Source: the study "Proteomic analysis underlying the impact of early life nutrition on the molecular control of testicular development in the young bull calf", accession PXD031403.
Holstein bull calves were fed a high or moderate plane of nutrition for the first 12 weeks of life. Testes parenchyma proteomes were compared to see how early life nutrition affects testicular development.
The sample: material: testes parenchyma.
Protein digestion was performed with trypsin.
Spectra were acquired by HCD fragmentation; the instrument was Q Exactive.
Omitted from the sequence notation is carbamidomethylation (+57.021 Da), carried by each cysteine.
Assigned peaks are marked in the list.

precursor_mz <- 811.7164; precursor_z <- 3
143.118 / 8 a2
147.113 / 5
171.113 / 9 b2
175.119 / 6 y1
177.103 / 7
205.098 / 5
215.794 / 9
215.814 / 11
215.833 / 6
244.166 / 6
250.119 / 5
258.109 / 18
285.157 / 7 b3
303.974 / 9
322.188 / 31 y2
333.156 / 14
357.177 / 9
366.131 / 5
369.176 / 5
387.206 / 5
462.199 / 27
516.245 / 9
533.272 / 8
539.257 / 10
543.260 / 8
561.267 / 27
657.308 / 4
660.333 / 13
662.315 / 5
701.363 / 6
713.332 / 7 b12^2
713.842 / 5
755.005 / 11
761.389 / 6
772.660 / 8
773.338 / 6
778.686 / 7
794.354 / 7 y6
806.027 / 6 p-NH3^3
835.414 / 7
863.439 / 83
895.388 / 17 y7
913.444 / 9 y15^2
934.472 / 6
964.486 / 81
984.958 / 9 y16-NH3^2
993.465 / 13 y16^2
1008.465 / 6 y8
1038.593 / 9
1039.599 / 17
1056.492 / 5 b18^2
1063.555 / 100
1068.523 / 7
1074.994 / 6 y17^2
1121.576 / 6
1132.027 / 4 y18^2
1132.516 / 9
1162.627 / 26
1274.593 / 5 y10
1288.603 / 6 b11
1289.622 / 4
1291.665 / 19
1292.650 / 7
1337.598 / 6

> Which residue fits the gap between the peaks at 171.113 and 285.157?
The peaks are 114.044 apart, matching asparagine (N) with residue mass 114.043.

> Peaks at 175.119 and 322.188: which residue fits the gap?
The step is 147.069; phenylalanine (F) has residue mass 147.068 and matches it.

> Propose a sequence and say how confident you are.
VANYCSTHLLEHITNNEDFR (high)
Apparently also in the isolation window: GFQEVVTPNIYNSR, 2+, precursor 812.41. Ions: b2 205.10, b3 333.16, b4 462.20, y4 539.26, b5 561.27, b6 660.33, b7 761.39, y7 863.44, y8 964.49, y9 1063.56, y10 1162.63, y11 1291.67